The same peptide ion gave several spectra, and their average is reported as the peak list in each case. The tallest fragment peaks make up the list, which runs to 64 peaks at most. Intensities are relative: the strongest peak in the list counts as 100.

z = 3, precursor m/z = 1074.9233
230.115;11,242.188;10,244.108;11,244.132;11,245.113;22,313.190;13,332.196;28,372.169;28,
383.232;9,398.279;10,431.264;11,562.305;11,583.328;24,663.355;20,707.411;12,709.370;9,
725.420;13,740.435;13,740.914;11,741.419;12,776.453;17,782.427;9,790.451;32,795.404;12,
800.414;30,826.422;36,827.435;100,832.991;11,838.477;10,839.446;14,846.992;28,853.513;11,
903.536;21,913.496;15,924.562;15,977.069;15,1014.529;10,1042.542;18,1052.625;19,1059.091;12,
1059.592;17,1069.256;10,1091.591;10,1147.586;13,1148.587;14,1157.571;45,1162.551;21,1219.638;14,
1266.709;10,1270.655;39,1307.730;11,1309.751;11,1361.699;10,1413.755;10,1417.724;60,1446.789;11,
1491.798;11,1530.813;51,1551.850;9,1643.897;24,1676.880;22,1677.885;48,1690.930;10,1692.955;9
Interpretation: LKGVLNDLAKQEGNVILFIDELHTMVGAGK
How sure: confident, 99%
Formula: C144H240N38O43S
Theoretical neutral mass: 3221.7482 Da
Share of listed intensity explained: 47%
Protein: Chaperone protein ClpB (clpB, P63284)
Location: 259-288
Taxon: Escherichia coli
Order not fixed by the main ion series: L1-K2, G3-V4, L5-D7, K10-E12, G13-N14, G27-K30
Labelled peaks:
230.115;11 [none],242.188;10 [b_2],244.108;11 [none],244.132;11 [none],245.113;22 [none],313.190;13 [none],332.196;28 [y_4],372.169;28 [none],
383.232;9 [none],398.279;10 [b_4],431.264;11 [y_5],562.305;11 [y_6],583.328;24 [none],663.355;20 [y_7],707.411;12 [none],709.370;9 [y_13(2+)],
725.420;13 [none],740.435;13 [b_7],740.914;11 [b_14(2+)],741.419;12 [b_14(2+) M+1],776.453;17 [none],782.427;9 [none],790.451;32 [b_15(2+)],795.404;12 [none],
800.414;30 [y_8],826.422;36 [none],827.435;100 [none],832.991;11 [none],838.477;10 [b_16-17(2+)],839.446;14 [none],846.992;28 [b_16(2+)],853.513;11 [b_8],
903.536;21 [b_17(2+)],913.496;15 [y_9],924.562;15 [b_9],977.069;15 [b_18(2+)],1014.529;10 [none],1042.542;18 [y_10],1052.625;19 [none],1059.091;12 [none],
1059.592;17 [none],1069.256;10 [precursor-17(3+)],1091.591;10 [none],1147.586;13 [none],1148.587;14 [none],1157.571;45 [y_11],1162.551;21 [none],1219.638;14 [none],
1266.709;10 [none],1270.655;39 [y_12],1307.730;11 [none],1309.751;11 [b_12],1361.699;10 [none],1413.755;10 [none],1417.724;60 [y_13],1446.789;11 [none],
1491.798;11 [none],1530.813;51 [y_14],1551.850;9 [none],1643.897;24 [y_15],1676.880;22 [none],1677.885;48 [none],1690.930;10 [none],1692.955;9 [none]

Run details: In terms of species, the sample is from Escherichia coli. Fragmentation technique: HCD.